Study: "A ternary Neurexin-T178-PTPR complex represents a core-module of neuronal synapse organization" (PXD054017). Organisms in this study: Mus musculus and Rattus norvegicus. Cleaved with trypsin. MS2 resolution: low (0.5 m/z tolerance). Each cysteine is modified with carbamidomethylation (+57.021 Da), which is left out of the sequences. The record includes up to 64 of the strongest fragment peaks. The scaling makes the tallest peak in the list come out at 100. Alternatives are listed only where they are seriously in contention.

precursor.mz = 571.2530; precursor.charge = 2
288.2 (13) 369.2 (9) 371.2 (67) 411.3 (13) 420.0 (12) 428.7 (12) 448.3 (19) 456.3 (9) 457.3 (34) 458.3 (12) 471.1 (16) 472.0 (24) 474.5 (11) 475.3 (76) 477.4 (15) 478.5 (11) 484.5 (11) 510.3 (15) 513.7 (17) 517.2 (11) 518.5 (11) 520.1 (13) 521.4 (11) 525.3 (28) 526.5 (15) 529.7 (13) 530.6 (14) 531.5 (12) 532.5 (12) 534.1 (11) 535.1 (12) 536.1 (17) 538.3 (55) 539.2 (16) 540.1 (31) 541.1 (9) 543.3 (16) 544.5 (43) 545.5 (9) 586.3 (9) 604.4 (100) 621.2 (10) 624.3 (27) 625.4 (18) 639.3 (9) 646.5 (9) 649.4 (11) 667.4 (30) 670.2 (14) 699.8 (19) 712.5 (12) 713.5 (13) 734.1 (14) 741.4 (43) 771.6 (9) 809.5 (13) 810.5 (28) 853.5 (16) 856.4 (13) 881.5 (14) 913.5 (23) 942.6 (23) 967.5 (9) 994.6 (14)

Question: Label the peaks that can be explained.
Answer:
y3 475.3
y4 604.4
y5 741.4
y5 2+ 371.2
y6 856.4
y7 913.5
b5 538.3
b6 667.4
b7 853.5
b8 967.5
b6-H2O 649.4
y3-H2O or y7 2+ 457.3
b5 M+1 539.2

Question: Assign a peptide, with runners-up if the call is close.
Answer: (fo)-SLGDHEWNR
Assignment confidence: 0.90
Could also be: n/a

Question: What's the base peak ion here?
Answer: m/z 604.4 = y4; the last 4 residues (EWNR), charge 1+.